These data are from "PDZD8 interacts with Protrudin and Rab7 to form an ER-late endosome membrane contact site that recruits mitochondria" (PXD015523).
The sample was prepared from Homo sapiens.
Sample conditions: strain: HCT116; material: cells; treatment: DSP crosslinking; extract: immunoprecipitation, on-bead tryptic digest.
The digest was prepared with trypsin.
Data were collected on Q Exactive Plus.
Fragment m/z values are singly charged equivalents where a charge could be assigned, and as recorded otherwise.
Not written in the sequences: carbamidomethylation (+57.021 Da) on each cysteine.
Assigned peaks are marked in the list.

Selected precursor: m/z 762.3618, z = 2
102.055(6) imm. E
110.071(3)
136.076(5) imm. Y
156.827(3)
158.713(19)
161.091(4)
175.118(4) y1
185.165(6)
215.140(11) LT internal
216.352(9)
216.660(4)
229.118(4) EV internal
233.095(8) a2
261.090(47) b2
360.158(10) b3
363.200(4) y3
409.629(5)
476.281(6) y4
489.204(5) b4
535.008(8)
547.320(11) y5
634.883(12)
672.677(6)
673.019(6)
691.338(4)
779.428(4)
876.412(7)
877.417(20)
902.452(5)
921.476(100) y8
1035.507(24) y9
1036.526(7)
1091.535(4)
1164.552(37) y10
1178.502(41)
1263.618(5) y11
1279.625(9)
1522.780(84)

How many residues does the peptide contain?
13 residues.

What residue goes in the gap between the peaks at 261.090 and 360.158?
gap=99.068; residue=valine (V); residue mass=99.068

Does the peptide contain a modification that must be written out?
None to report.

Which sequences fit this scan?
MEVENPNYALTSR
P(correct): 99%

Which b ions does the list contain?
b2, b3 and b4.

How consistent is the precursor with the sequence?
m/z calculated: 762.3616. Resulting error: +0.3 ppm.

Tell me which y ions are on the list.
y1, y3, y4, y5, y8, y9, y10 and y11.

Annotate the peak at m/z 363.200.
Identity of m/z 363.200: y3 - the last 3 residues (TSR), charge 1+.